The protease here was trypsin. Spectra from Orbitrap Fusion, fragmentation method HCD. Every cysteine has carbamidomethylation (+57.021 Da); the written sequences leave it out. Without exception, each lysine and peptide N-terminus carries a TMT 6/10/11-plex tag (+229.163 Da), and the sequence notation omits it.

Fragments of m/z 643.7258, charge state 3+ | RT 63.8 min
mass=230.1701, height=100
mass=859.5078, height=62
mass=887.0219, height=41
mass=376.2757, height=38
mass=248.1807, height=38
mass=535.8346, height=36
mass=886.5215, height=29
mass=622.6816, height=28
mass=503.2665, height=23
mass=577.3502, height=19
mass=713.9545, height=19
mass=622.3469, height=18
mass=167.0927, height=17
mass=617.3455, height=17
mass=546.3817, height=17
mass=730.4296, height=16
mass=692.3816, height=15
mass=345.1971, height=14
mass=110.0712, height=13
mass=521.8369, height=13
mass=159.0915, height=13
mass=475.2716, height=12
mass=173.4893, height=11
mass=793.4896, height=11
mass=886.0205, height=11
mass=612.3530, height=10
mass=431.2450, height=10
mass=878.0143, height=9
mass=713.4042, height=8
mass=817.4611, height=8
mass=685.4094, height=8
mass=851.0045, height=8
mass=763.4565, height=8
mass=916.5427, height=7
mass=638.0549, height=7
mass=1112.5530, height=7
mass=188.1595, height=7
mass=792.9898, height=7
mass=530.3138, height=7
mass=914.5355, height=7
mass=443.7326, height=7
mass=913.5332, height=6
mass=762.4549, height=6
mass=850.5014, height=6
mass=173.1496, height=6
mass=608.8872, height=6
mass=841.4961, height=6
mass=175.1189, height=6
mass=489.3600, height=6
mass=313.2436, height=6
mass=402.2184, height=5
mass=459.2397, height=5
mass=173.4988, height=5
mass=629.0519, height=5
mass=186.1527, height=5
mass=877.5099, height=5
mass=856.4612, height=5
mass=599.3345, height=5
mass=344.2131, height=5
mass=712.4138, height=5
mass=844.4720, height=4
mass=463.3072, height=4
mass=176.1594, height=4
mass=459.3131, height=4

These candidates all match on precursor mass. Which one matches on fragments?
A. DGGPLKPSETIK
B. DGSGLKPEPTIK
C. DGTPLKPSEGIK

Choice C, DGTPLKPSEGIK. In terms of matched b and y ions, the counts are 6 for A, 5 for B and 13 for C.

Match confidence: 0.99
Fragment matches: y_1 +K (376.2757); y_2 +I (489.3600); y_3 +G (546.3817); y_5 +SE (762.4549); y_6 +P (859.5078); y_7++ +K (608.8872); y_9++ +PL (713.9545); y_11++ +GT (792.9898); b_1 +D (345.1971); b_2 +G (402.2184); b_3 +T (503.2665); b_5 +PL (713.4042); b_6++ +K (535.8346); y_6-H2O (841.4961); a_3 (475.2716); a_5 (685.4094); precursor-NH3+++ (638.0549); cleaved tag (230.1701); y_11++ isotope (793.4896)